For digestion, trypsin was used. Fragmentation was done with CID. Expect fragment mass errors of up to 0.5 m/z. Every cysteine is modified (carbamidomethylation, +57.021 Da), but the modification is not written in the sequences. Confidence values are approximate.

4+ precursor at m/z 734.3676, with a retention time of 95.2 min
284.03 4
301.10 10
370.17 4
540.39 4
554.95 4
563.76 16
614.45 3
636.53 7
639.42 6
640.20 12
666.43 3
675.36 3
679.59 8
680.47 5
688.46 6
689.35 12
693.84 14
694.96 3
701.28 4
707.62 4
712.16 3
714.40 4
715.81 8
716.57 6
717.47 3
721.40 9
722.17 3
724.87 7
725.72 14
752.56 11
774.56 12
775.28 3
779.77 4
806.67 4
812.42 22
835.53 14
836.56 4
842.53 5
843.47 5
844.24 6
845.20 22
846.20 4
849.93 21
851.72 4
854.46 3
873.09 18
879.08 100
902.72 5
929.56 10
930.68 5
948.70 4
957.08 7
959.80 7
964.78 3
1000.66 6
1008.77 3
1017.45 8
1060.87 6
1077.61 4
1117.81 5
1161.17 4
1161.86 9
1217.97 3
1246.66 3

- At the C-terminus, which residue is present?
  Lysine (K).

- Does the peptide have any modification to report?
  No.

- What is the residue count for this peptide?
  25 residues long.

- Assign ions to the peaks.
  688.46 [y6], 835.53 [y7 +F], 948.70 [y8 +I], 1077.61 [y9 +E], 845.20 [y14 2+], 563.76 [y14 3+], 640.20 [y16 3+ +ND], 1117.81 [y19 2+ +NSD], 1161.17 [y20 2+ +S], 774.56 [y20 3+], 812.42 [y21 3+ +I], 849.93 [y22 3+ +I], 879.08 [y23 3+ +S], 301.10 [b2 +YH], 614.45 [b5 +SII], 701.28 [b6 +S], 1017.45 [b9 +NSD], 1246.66 [b11 +ND], 929.56 [b16 2+], 370.17 [b3-H2O], 836.56 [y7 13C]

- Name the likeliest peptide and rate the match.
  YHSIISNSDNDPEKEKEIFNNLLSK
Confidence in the match: near certain, 99%

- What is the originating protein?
  Catabolite control protein A (ccpA, P67655), residues 91 to 115.

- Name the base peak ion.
  The ion at m/z 879.08 is y23 3+, corresponding to the last 23 residues (SIISNSDNDPEKEKEIFNNLLSK), charge 3+.

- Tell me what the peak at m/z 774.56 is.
  The signal at m/z 774.56 corresponds to y20 3+, namely the last 20 residues (SNSDNDPEKEKEIFNNLLSK), charge 3+.

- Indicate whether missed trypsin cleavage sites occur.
  The missed-cleavage count is 2, with no cut after K14 and K16.